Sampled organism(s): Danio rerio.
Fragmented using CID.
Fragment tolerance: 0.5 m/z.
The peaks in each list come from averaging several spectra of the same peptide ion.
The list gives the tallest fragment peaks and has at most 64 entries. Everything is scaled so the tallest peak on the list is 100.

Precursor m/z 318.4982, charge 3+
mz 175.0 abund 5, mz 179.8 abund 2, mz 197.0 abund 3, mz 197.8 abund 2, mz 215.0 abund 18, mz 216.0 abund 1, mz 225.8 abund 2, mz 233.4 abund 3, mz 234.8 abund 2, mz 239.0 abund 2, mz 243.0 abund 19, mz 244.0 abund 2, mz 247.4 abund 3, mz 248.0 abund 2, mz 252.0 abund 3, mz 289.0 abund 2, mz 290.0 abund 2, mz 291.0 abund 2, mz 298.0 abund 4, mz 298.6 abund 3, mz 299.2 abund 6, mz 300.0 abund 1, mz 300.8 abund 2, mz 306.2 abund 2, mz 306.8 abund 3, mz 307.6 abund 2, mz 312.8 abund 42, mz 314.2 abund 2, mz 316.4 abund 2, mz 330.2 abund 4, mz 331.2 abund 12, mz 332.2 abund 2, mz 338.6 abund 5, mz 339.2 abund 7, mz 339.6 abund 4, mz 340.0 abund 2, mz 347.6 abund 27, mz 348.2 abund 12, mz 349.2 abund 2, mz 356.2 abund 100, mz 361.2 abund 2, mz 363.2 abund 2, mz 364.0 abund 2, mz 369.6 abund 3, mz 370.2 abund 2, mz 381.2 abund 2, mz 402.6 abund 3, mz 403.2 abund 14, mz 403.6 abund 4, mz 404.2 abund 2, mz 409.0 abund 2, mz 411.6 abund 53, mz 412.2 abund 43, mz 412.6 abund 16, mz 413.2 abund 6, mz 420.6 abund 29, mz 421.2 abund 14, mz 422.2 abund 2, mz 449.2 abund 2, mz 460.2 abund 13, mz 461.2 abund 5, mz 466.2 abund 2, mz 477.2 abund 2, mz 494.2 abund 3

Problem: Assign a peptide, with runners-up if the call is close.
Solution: LENHEGVR
Match confidence: high, 99%

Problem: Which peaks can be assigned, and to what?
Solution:
  356.2 y6 2+
  420.6 y7 2+
  243.0 b2
  215.0 a2
  460.2 y4
  331.2 y3
  175.0 y1
  461.2 y4 iso1
  494.2 b4

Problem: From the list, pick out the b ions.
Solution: b2 and b4.

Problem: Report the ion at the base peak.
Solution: The identity of the m/z 356.2 peak is y6 2+: the last 6 residues (NHEGVR), charge 2+.